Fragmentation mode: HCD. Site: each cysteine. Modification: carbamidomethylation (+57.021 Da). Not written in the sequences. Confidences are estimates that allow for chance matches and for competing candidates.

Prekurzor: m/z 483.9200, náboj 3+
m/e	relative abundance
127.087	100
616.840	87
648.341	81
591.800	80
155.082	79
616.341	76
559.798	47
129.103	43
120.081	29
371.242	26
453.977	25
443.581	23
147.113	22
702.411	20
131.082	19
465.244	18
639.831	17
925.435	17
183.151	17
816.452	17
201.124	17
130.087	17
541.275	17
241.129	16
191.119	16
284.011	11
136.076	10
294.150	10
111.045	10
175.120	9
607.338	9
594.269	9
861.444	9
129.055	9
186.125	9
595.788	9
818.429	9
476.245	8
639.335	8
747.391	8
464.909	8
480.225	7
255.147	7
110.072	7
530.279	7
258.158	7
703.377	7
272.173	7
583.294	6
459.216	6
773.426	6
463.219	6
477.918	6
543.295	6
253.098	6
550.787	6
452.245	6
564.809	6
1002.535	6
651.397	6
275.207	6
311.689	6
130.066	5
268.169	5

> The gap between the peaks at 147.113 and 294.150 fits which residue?
The difference is 147.037, which corresponds to methionine (M) with oxidation, residue mass 147.035.

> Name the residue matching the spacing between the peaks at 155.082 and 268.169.
Observed 113.087, residue mass 113.084, matched to leucine or isoleucine (L/I).

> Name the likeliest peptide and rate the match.
  GPLTRPPHNWM[Oxidation]K: very strong

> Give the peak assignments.
a(2)+ 127.09 | y(10)-CH4SO++ 13C 616.84 | y(10)++ 648.34 | y(9)++ 591.80 | b(2)+ 155.08 | y(10)-CH4SO++ 616.34 | y(9)-CH4SO++ 559.80 | y(1)-H2O+ 129.10 | internal LTR 371.24 | y(1)+ 147.11 | y(10)-NH3++ 639.83 | y(7)+ 925.44 | y(1)-NH3+ 130.09 | y(8)++ 541.28 | y(2)+ 294.15 | y(4)+ 594.27 | y(7)-CH4SO+ 861.44 | y(10)-H2O++ 639.34 | y(3)+ 480.23 | immonium H 110.07 | y(4)-CH4SO+ 530.28 | internal TR 258.16 | y(7)++ 463.22 | parent-H2O+++ 477.92 | b(6)++ 311.69 | b(3)+ 268.17

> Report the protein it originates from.
Stromal interaction molecule 2 (STIM2, Q9P246), residues 205 to 216.

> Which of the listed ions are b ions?
b2, b3 and b6.

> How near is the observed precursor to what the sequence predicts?
Calculation gives m/z 483.9188, hence an error of +2.4 ppm.

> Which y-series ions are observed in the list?
y1, y2, y3, y4, y7, y8, y9 and y10.